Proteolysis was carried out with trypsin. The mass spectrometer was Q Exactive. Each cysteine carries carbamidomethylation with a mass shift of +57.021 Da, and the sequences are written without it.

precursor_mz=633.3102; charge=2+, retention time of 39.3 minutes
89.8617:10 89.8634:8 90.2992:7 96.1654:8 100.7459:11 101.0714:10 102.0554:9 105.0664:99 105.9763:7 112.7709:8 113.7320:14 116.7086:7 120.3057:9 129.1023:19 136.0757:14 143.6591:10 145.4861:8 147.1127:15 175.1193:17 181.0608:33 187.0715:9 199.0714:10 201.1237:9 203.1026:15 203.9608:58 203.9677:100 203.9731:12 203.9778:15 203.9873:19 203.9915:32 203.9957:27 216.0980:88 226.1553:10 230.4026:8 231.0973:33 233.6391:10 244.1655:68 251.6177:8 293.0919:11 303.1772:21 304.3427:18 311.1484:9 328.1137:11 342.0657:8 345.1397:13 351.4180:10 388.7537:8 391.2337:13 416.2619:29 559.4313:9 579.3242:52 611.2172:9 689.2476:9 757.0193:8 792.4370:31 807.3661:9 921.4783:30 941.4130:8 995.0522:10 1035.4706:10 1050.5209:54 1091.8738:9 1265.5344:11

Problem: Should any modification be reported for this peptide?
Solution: No modifications to list.

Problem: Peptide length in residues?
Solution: 10 residues.

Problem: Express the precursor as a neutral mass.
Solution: 1264.606 Da, i.e. (m/z − 1.00728) × 2.

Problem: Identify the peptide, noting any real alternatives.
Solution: SQEENVYIQR (very strong, 99%)

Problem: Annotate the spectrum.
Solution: 175.1193: y1, 303.1772: y2, 416.2619: y3, 579.3242: y4, 792.4370: y6, 921.4783: y7, 1050.5209: y8, 216.0980: b2, 345.1397: b3, 199.0714: b2-NH3, 328.1137: b3-NH3, 101.0714: immonium Q, 102.0554: immonium E, 136.0757: immonium Y

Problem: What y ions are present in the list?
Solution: y1, y2, y3, y4, y6, y7 and y8.

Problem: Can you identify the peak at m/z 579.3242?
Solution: The signal at m/z 579.3242 is annotated y4: the last 4 residues (YIQR), charge 1+.

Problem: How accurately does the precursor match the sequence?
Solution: The deviation from the calculated m/z of 633.3097 is +0.8 ppm.